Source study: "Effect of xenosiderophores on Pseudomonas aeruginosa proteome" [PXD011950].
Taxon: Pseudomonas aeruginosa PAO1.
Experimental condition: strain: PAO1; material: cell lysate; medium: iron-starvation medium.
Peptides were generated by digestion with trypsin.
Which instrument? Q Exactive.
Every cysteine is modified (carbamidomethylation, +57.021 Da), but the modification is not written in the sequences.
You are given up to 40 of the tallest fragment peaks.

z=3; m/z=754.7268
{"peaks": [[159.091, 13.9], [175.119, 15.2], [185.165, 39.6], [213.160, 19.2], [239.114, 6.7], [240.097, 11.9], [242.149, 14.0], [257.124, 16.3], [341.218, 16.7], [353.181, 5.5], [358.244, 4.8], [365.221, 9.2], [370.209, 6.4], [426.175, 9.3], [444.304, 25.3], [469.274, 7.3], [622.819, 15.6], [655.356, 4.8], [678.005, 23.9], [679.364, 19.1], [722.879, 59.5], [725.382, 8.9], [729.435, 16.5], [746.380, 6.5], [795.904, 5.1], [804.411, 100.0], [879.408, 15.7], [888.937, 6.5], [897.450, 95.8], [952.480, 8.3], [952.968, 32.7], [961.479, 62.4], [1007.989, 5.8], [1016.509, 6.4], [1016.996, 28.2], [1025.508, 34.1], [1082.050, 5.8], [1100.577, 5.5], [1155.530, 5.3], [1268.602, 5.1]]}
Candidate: VLQQWYSINQASDVADLRR, probability 99%
Chemical formula: C99H156N30O31; Precursor error: +1.5 ppm; Intensity explained: 86%; Cleavages seen: 11 of 18; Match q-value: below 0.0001; From protein: Acyl-homoserine lactone acylase PvdQ (pvdQ, Q9I194); Taxon: Pseudomonas aeruginosa; Order not shown by the fragments: N9-D13, V14-D16, L17-R18
Peak annotations: {"159.09": "imm. W", "175.12": "y1", "185.17": "a2", "213.16": "b2", "242.15": "int. LQ", "257.12": "int. QQ", "341.22": "b3", "365.22": "y6++", "370.21": "int. LQQ", "444.30": "y3", "469.27": "b4", "622.82": "y11++", "655.36": "b5", "679.36": "y12++", "722.88": "y13++", "729.44": "y6", "795.90": "y14-NH3++", "804.41": "y14++", "888.94": "y15-NH3++", "897.45": "y15++", "952.48": "y16-H2O++", "952.97": "y16-NH3++", "961.48": "y16++", "1016.51": "y17-H2O++", "1017.00": "y17-NH3++", "1025.51": "y17++", "1082.05": "y18++"}